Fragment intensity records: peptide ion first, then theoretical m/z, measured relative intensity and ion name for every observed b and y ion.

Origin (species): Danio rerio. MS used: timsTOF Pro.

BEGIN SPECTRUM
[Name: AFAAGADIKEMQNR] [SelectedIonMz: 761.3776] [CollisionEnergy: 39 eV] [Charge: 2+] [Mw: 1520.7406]
(219.113,15) b2
(289.162,10) y2
(290.150,100) b3
(361.187,25) b4
(417.220,63) y3
(418.208,24) b5
(489.246,24) b6
(548.261,61) y4
(604.273,48) b7
(677.304,27) y5
(717.357,36) b8
(805.398,38) y6
(918.483,10) y7
(974.494,19) b10
(1033.510,13) y8
(1104.547,22) y9
(1105.535,5) b11
(1161.568,5) y10
(1232.605,5) y11
(1303.642,5) y12
END SPECTRUM

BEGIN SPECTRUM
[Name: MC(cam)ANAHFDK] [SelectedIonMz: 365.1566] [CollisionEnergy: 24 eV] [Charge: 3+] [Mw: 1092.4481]
(262.140,41) y2
(309.156,55) y5²⁺
(363.116,55) b3
(366.177,69) y6²⁺
(409.208,58) y3
(477.158,49) b4
(481.711,61) y8²⁺
(546.267,57) y4
(617.304,100) y5
(685.254,11) b6
(731.347,10) y6
(802.384,33) y7
END SPECTRUM

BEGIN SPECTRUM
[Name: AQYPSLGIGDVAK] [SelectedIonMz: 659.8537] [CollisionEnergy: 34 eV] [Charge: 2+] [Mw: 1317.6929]
(200.103,34) b2
(218.150,27) y2
(317.218,50) y3
(363.166,69) b3
(432.245,12) y4
(460.219,19) b4
(489.267,45) y5
(602.351,22) y6
(659.372,100) y7
(660.335,32) b6
(772.456,41) y8
(830.441,32) b8
(859.488,38) y9
(956.541,47) y10
(1119.604,42) y11
END SPECTRUM